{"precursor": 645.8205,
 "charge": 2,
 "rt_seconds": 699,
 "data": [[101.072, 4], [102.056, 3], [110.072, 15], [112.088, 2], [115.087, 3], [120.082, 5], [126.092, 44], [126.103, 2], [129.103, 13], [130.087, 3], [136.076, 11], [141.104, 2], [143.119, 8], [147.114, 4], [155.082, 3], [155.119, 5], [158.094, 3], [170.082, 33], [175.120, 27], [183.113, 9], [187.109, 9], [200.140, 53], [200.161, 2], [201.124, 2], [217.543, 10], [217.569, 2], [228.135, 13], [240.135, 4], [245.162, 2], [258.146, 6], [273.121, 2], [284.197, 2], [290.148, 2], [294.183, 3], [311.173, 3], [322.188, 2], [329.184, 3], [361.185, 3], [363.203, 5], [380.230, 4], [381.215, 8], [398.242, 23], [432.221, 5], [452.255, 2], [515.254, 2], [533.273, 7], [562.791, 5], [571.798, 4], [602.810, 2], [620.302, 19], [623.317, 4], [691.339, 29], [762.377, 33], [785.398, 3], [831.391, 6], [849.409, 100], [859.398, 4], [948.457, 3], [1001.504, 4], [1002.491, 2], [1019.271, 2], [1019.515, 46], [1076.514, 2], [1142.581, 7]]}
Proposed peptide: NLK[+86.0004]SAASTAADR
ID confidence: 99%
PTMs: malonylation on K3
Matched intensity: 47%
Bond coverage: 10 of 11
Precursor neutral mass: 1289.626 Da
Residues whose order the peaks leave open: N1-L2
Peak annotations: 112.088 [imm. R-NH3]; 158.094 [y1-NH3+]; 175.120 [y1+]; 200.140 [a2+]; 228.135 [b2+]; 273.121 [y2-NH3+]; 290.148 [y2+]; 361.185 [y3+]; 432.221 [y4+]; 533.273 [y5+]; 620.302 [y6+]; 691.339 [y7+]; 762.377 [y8+]; 831.391 [y9-H2O+]; 849.409 [y9+]

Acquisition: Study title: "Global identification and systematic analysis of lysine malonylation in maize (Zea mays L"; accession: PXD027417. The sample is from Zea mays. Experimental condition: strain: Qingnong-11; material: young leaves; time: four-leaf stage; setting: greenhouse, 25 °C; extract: anti-malonyllysine antibody enrichment of tryptic peptides. The digesting enzyme was trypsin. Instrument used: Q Exactive Plus. Fragmentation used: HCD.